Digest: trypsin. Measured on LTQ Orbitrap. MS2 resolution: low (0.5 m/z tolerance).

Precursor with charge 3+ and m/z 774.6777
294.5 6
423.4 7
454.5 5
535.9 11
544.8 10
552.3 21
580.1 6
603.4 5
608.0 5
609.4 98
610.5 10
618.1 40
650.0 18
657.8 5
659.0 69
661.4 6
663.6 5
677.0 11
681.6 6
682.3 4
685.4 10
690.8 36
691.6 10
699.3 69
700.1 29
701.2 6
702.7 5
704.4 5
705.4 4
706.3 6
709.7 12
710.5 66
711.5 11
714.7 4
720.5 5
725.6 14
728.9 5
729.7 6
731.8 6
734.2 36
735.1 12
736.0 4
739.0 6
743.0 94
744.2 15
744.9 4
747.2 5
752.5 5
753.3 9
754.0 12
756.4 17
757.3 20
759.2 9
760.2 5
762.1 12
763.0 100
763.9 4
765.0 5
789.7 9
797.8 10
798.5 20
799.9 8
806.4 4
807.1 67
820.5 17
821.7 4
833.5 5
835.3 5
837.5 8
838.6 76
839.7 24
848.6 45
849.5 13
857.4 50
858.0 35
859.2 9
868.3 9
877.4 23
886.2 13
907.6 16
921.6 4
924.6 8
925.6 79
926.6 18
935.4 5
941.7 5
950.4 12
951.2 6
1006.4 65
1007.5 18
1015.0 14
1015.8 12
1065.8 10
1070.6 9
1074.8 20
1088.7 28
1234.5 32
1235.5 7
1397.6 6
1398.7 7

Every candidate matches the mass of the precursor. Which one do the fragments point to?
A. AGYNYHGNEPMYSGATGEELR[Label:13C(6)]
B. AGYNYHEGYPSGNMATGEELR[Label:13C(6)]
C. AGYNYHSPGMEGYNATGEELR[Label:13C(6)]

(A)
Matches (b and y ions) = 25 for A, 16 for B and 15 for C.

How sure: very strong
Peak assignments:
| m/z | ion |
|---|---|
| 423.4 | y3 |
| 609.4 | y5 |
| 710.5 | y6 |
| 838.6 | y8 |
| 925.6 | y9 |
| 544.8 | y10^2+ |
| 659.0 | y12^2+ |
| 706.3 | b6 |
| 1006.4 | b9 |
| 1234.5 | b11 |
| 618.1 | b11^2+ |
| 1397.6 | b12 |
| 699.3 | b12^2+ |
| 743.0 | b13^2+ |
| 807.1 | b15^2+ |
| 857.4 | b16^2+ |
| 886.2 | b17^2+ |
| 1015.0 | b19^2+ |
| 820.5 | y8-H2O |
| 535.9 | y10-H2O^2+ |
| 650.0 | y12-H2O^2+ |
| 797.8 | b15-H2O^2+ |
| 848.6 | b16-H2O^2+ |
| 552.3 | y4 or b10^2+ |
| 877.4 | b8 or y16^2+ |
| 1088.7 | y10 or y19-H2O^2+ |
| 711.5 | y6 isotope |
| 821.7 | y8-H2O isotope |
| 839.7 | y8 isotope |
| 926.6 | y9 isotope |
| 1007.5 | b9 isotope |
| 1235.5 | b11 isotope |